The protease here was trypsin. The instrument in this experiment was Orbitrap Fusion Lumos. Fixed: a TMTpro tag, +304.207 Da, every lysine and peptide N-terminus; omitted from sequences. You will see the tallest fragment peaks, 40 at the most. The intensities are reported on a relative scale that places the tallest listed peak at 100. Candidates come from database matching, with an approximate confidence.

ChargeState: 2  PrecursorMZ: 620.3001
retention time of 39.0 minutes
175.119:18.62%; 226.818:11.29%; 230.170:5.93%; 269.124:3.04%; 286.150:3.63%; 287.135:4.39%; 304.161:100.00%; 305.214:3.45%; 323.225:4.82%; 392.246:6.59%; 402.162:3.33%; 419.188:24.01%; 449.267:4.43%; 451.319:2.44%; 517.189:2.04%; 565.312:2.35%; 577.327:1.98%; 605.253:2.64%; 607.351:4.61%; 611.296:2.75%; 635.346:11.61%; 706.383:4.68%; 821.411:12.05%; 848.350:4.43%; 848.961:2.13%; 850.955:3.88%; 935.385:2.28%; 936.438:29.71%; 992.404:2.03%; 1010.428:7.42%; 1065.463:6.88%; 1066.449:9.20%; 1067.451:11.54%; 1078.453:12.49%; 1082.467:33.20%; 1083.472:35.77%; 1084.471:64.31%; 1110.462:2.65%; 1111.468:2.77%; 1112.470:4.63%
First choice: SGWADDER 99%
Modifications: only the fixed ones | Chemical formula: C46[13C]7H79N13[15N]2O19 | Precursor error: +0.3 ppm | Intensity explained: 51% | Bond coverage: 7 of 7 | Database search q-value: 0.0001 | Observed mass: 1238.586 Da | Residues whose order the peaks leave open: none
Peaks accounted for: 175.119 -> y1, 304.161 -> y2, 419.188 -> y3, 605.253 -> y5, 848.350 -> y7, 392.246 -> b1, 449.267 -> b2, 635.346 -> b3, 706.383 -> b4, 821.411 -> b5, 936.438 -> b6, 286.150 -> y2-H2O, 287.135 -> y2-NH3, 402.162 -> y3-NH3, 517.189 -> y4-NH3, 607.351 -> a3, 611.296 -> parent-H2O 2+, 305.214 -> intact tag